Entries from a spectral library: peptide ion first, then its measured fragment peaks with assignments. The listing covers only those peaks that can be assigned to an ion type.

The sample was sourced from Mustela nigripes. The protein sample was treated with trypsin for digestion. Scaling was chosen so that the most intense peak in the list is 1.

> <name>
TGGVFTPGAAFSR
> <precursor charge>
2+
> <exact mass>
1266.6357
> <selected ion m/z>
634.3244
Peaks
1. 175.119	0.09 <y1>
2. 198.088	0.05 <b3-H2O>
3. 216.098	0.51 <b3>
4. 226.119	0.04 <internal PGA>
5. 235.108	0.05 <internal FS>
6. 249.123	0.05 <internal FT>
7. 287.171	0.28 <a4>
8. 297.156	0.07 <b4-H2O>
9. 315.167	0.14 <b4>
10. 353.186	0.12 <y7++>
11. 377.182	0.04 <internal AAFS>
12. 403.198	0.05 <internal FTPG>
13. 444.223	0.06 <b5-H2O>
14. 480.257	0.04 <y4>
15. 545.271	0.05 <b6-H2O>
16. 608.314	0.08 <y6>
17. 687.362	0.04 <y7-H2O>
18. 688.348	0.06 <y7-NH3>
19. 705.367	1.00 <y7>
20. 788.393	0.08 <b9>
21. 806.416	0.30 <y8>
22. 935.473	0.06 <y9-H2O>
23. 953.484	0.62 <y9>
Chance of being right: 99%